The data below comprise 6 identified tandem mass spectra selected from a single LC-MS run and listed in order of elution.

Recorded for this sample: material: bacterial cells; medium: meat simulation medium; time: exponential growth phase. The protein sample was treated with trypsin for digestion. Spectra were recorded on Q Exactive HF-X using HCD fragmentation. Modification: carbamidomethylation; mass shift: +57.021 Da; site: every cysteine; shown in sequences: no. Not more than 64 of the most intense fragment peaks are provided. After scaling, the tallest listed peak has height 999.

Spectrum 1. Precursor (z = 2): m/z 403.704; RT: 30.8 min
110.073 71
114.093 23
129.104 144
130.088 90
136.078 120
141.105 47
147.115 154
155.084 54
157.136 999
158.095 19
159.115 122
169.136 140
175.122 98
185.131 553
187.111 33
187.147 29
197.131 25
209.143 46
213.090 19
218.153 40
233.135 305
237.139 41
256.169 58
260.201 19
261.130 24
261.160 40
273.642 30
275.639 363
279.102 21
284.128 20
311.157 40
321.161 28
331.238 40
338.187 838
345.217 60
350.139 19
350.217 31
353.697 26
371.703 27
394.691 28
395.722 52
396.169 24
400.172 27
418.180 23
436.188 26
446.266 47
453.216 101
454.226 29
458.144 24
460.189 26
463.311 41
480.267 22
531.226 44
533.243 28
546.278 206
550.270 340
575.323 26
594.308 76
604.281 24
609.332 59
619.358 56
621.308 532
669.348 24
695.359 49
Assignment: M(+15.99)IPGMNK (0.90)
Calculated monoisotopic mass: 805.3826 Da
Order not fixed by the main ion series: M1-I2, P3-M5
Peak assignments: 147.12 (y1), 261.16 (y2), 546.28 (y5), 273.64 (y5++), 261.13 (b2), 129.10 (y1-H2O), 130.09 (y1-NH3), 197.13 (b2-CH4SO), 233.14 (a2), 371.70 (parent-CH4SO++)

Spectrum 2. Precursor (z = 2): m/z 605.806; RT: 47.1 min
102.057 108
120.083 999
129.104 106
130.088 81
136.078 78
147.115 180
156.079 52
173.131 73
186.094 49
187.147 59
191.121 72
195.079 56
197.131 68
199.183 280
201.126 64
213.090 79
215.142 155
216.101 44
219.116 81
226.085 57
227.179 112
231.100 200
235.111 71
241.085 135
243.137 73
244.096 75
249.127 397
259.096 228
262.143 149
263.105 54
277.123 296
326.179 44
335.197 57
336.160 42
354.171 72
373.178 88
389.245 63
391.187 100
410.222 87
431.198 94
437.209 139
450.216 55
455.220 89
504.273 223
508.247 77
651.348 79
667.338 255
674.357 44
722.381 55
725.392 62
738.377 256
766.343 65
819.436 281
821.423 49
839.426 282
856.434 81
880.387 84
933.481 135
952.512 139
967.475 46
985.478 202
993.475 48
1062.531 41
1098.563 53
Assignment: EELTAYLEDK (0.99)
Calculated monoisotopic mass: 1209.5765 Da
Order not fixed by the main ion series: none
Peak assignments: 147.12 (y1), 262.14 (y2), 391.19 (y3), 504.27 (y4), 667.34 (y5), 738.38 (y6), 839.43 (y7), 952.51 (y8), 259.10 (b2), 129.10 (y1-H2O), 130.09 (y1-NH3), 373.18 (y3-H2O), 821.42 (y7-H2O), 241.09 (b2-H2O), 354.17 (b3-H2O), 455.22 (b4-H2O), 102.06 (a1), 231.10 (a2), 336.16 (int TAY), 136.08 (immonium Y)

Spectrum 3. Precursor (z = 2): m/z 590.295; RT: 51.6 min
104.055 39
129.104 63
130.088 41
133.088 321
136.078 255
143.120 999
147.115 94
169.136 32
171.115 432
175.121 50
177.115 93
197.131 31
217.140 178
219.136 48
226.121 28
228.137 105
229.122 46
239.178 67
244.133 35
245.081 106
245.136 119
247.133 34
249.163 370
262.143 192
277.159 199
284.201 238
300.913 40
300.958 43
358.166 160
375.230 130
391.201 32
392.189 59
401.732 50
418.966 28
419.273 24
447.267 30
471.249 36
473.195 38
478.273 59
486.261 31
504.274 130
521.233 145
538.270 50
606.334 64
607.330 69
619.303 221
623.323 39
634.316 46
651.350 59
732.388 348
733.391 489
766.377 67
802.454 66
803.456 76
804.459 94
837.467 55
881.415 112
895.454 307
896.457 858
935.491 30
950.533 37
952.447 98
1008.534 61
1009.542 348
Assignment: GGLADDLFTDR (0.90)
Calculated monoisotopic mass: 1178.5568 Da
Order not fixed by the main ion series: G1-L3, T9-D10
Peak assignments: 175.12 (y1), 391.20 (y3), 538.27 (y4), 651.35 (y5), 766.38 (y6), 881.42 (y7), 952.45 (y8), 228.14 (b3), 521.23 (y4-NH3), 634.32 (y5-NH3)
Likely interfering peptide: GIIYIDEIDK/2 at m/z 589.83, with 147.12 (y1), 171.12 (b2), 262.14 (y2), 284.20 (b3), 375.23 (y3), 447.27 (b4), 504.27 (y4), 619.30 (y5), 732.39 (y6), 895.45 (y7), 1008.53 (y8)

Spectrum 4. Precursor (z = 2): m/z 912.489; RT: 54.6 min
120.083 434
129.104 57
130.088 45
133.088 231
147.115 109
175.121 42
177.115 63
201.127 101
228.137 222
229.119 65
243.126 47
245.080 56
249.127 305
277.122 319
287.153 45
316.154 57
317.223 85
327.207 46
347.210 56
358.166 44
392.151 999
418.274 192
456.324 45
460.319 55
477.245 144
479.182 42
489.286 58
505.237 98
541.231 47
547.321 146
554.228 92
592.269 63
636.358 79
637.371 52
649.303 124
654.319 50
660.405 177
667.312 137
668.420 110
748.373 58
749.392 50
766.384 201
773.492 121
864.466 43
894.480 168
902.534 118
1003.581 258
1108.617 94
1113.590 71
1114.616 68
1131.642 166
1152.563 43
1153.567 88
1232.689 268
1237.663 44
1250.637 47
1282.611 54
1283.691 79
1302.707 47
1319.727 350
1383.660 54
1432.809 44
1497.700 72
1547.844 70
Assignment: FEDLSTQTEILETGIK (0.90)
Calculated monoisotopic mass: 1822.9200 Da
Order not fixed by the main ion series: F1-E2, G14-I15
Peak assignments: 147.12 (y1), 317.22 (y3), 418.27 (y4), 547.32 (y5), 660.41 (y6), 773.49 (y7), 902.53 (y8), 1003.58 (y9), 1131.64 (y10), 1232.69 (y11), 1319.73 (y12), 1432.81 (y13), 1547.84 (y14), 277.12 (b2), 392.15 (b3), 505.24 (b4), 592.27 (b5), 129.10 (y1-H2O), 130.09 (y1-NH3), 1114.62 (y10-NH3), 1302.71 (y12-NH3), 249.13 (a2), 201.13 (int LS), 229.12 (int DL), 245.08 (int ED), 316.15 (int DLS), 358.17 (int EDL), 120.08 (immonium F)
Likely interfering peptide: INVNTECQEVFAAATR/2 at m/z 911.95, with 175.12 (y1), 228.14 (b2), 327.21 (b3), 347.21 (y3), 489.29 (y5), 636.36 (y6), 864.47 (y8), 1152.56 (y10)

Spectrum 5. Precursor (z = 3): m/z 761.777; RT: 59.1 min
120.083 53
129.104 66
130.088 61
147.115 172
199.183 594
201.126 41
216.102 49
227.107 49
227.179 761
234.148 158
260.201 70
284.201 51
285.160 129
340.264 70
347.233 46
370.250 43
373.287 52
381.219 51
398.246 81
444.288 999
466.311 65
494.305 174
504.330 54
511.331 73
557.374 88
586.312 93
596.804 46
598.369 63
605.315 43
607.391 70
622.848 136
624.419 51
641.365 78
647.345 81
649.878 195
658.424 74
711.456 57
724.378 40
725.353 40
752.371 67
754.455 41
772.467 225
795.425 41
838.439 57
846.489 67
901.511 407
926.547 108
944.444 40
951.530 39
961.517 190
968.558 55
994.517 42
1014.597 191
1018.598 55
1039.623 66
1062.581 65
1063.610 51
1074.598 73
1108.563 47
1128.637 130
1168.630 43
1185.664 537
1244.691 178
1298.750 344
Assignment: KDVLAALSQLPETTENVTLIK (0.90)
Calculated monoisotopic mass: 2282.2733 Da
Order not fixed by the main ion series: K1-A6, S8-Q9, P11-E12, T13-T18
Peak assignments: 147.12 (y1), 260.20 (y2), 373.29 (y3), 1018.60 (y9), 1244.69 (y11), 622.85 (y11++), 598.37 (b6), 711.46 (b7), 926.55 (b9), 1039.62 (b10), 129.10 (y1-H2O), 130.09 (y1-NH3), 227.11 (b2-NH3)

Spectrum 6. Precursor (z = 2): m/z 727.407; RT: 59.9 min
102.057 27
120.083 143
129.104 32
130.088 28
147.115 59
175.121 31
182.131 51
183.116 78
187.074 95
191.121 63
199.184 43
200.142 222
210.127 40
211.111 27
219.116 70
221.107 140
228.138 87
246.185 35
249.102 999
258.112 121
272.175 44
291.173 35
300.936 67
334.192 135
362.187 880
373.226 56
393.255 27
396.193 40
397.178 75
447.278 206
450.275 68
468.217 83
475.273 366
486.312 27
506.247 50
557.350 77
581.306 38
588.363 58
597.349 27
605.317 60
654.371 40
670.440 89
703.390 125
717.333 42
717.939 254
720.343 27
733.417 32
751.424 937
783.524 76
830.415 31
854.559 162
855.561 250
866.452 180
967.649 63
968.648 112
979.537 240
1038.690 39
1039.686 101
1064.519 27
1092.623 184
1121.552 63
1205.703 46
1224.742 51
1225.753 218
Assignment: (-17.03)-QHIILDPGFGFVK (0.99)
Calculated monoisotopic mass: 1452.7765 Da
Order not fixed by the main ion series: Q1-H2
Peak assignments: 147.12 (y1), 246.19 (y2), 393.26 (y3), 450.28 (y4), 597.35 (y5), 654.37 (y6), 751.42 (y7), 866.45 (y8), 979.54 (y9), 1092.62 (y10), 1205.70 (y11), 249.10 (b2), 362.19 (b3), 475.27 (b4), 588.36 (b5), 703.39 (b6), 129.10 (y1-H2O), 130.09 (y1-NH3), 221.11 (a2), 334.19 (a3), 447.28 (a4), 506.25 (int PGFGF), 605.32 (int PGFGFV), 120.08 (immonium F)
Likely interfering peptide: QVGEAIAILALTPR/2 at m/z 726.44, with 175.12 (y1), 228.14 (b2), 272.18 (y2), 373.23 (y3), 486.31 (y4), 557.35 (y5), 783.52 (y7), 854.56 (y8), 967.65 (y9), 1224.74 (y12)